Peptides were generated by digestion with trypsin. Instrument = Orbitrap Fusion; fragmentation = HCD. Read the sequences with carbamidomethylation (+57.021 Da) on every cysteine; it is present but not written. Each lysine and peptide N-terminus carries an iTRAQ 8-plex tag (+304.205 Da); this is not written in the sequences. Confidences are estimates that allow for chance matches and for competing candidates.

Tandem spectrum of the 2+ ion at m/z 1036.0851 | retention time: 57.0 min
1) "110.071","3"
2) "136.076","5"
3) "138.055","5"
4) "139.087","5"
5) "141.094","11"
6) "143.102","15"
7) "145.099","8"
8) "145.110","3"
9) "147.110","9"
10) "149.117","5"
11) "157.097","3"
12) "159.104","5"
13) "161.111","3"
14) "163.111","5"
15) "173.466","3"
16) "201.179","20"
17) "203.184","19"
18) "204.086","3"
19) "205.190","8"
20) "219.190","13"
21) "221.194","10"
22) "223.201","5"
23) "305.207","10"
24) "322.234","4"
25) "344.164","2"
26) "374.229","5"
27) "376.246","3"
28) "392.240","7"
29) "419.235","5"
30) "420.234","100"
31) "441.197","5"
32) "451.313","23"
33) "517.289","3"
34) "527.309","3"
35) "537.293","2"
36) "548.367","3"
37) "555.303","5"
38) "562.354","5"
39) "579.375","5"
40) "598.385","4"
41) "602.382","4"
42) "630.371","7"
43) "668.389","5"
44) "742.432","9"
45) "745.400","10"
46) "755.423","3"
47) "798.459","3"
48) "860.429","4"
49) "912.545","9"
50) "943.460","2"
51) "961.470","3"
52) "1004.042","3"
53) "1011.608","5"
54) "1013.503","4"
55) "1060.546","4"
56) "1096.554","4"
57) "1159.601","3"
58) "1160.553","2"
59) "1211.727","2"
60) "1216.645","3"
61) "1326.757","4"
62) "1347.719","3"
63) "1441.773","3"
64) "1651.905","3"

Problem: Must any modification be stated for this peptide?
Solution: Yes. Modification list: deamidation on N4.

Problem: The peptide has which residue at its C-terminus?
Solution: Residue: lysine (K).

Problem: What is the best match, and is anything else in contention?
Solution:
  DPLN[+0.9840]DTVVGLYQK, probability 0.90

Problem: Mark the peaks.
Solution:
- 420.234: b1
- 451.313: y1
- 745.400: b4
- 742.432: y3
- 912.545: y5
- 392.240: a1
- 630.371: b3
- 1011.608: y6
- 579.375: y2
- 562.354: y2-NH3
- 136.076: immonium Y
- 441.197: internal-PLN[+0.9840]D
- 860.429: b5
- 1326.757: y9
- 602.382: a3
- 1060.546: b7
- 961.470: b6
- 1651.905: y12
- 1216.645: b9
- 1441.773: y10
- 157.097: internal-VG
- 517.289: b2
- 1159.601: b8
- 943.460: b6-H2O
- 1211.727: y8

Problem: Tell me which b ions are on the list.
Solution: b1, b2, b3, b4, b5, b6, b7, b8 and b9.